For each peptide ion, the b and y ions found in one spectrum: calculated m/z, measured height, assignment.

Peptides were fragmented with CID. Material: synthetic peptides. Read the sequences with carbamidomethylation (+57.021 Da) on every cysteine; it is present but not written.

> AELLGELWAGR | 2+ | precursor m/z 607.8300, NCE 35
[175.119,1] <y1+>
[201.087,10] <b2+>
[232.140,10] <y2+>
[301.674,1] <y5++>
[303.178,19] <y3+>
[314.171,29] <b3+>
[366.195,1] <y6++>
[394.706,1] <y7++>
[427.255,21] <b4+>
[451.248,2] <y8++>
[484.277,6] <b5+>
[489.257,47] <y4+>
[507.790,37] <y9++>
[572.311,2] <y10++>
[602.341,19] <y5+>
[613.319,2] <b6+>
[726.403,34] <b7+>
[731.383,15] <y6+>
[788.405,100] <y7+>
[901.489,29] <y8+>
[912.483,20] <b8+>
[983.520,16] <b9+>
[1014.573,11] <y9+>
[1040.541,4] <b10+>
[1143.616,1] <y10+>

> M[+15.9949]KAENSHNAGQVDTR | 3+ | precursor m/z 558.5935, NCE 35
[175.119,1] <y1+>
[196.100,1] <y3++>
[245.635,1] <y4++>
[276.138,50] <b2+>
[276.167,50] <y2+>
[309.664,1] <y5++>
[338.175,1] <y6++>
[339.150,1] <b6++>
[347.175,2] <b3+>
[391.194,2] <y3+>
[407.679,4] <b7++>
[430.715,1] <y8++>
[464.701,14] <b8++>
[476.217,2] <b4+>
[490.262,3] <y4+>
[499.244,2] <y9++>
[500.219,10] <b9++>
[528.730,3] <b10++>
[542.760,4] <y10++>
[590.260,1] <b5+>
[592.759,5] <b11++>
[599.782,3] <y11++>
[618.321,3] <y5+>
[642.294,3] <b12++>
[664.303,6] <y12++>
[675.342,12] <y6+>
[677.292,2] <b6+>
[699.807,100] <b13++>
[699.821,100] <y13++>
[746.379,10] <y7+>
[750.331,1] <b14++>
[763.869,3] <y14++>
[814.351,2] <b7+>
[860.422,8] <y8+>
[928.394,1] <b8+>
[997.481,1] <y9+>
[999.431,1] <b9+>
[1056.453,1] <b10+>
[1084.513,1] <y10+>
[1327.599,1] <y12+>

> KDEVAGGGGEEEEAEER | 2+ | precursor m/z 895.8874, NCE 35
[304.162,13] <y2+>
[373.172,4] <b3+>
[386.185,1] <b9++>
[433.204,5] <y3+>
[472.240,8] <b4+>
[504.241,14] <y4+>
[515.228,3] <b11++>
[543.277,13] <b5+>
[579.749,1] <b12++>
[596.242,1] <y11++>
[600.299,9] <b6+>
[624.752,1] <y12++>
[633.284,16] <y5+>
[644.270,1] <b13++>
[657.320,6] <b7+>
[660.271,1] <y13++>
[709.805,4] <y14++>
[714.342,5] <b8+>
[744.310,3] <b15++>
[762.326,14] <y6+>
[771.363,3] <b9+>
[808.832,2] <b16++>
[891.369,1] <y7+>
[900.406,1] <b10+>
[1020.412,6] <y8+>
[1029.448,8] <b11+>
[1077.433,19] <y9+>
[1134.455,33] <y10+>
[1158.491,9] <b12+>
[1191.476,39] <y11+>
[1248.497,100] <y12+>
[1287.534,14] <b13+>
[1319.535,85] <y13+>
[1358.571,4] <b14+>
[1418.603,19] <y14+>
[1487.613,15] <b15+>
[1547.646,13] <y15+>
[1616.656,7] <b16+>
[1662.672,12] <y16+>

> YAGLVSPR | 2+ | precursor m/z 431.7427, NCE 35
[175.119,1] <y1+>
[229.640,1] <y4++>
[235.108,38] <b2+>
[272.172,5] <y2+>
[286.182,1] <y5++>
[292.129,11] <b3+>
[314.692,2] <y6++>
[350.211,1] <y7++>
[359.204,56] <y3+>
[405.213,52] <b4+>
[458.272,100] <y4+>
[504.282,38] <b5+>
[571.356,6] <y5+>
[591.314,3] <b6+>
[628.378,100] <y6+>
[688.366,1] <b7+>
[699.415,6] <y7+>

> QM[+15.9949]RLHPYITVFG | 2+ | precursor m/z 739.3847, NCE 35
[223.108,4] <y2+>
[276.101,1] <b2+>
[322.176,2] <y3+>
[390.203,2] <b6++>
[423.224,5] <y4+>
[432.202,3] <b3+>
[467.245,1] <y8++>
[471.734,11] <b7++>
[523.787,2] <y9++>
[528.276,27] <b8++>
[536.308,4] <y5+>
[545.286,6] <b4+>
[578.800,25] <b9++>
[601.838,4] <y10++>
[628.334,57] <b10++>
[675.355,8] <y11++>
[682.345,80] <b5+>
[699.371,21] <y6+>
[701.869,100] <b11++>
[779.398,2] <b6+>
[796.424,36] <y7+>
[933.483,6] <y8+>
[942.461,8] <b7+>
[1046.567,2] <y9+>
[1055.546,20] <b8+>
[1202.668,2] <y10+>
[1255.662,2] <b10+>
[1349.703,1] <y11+>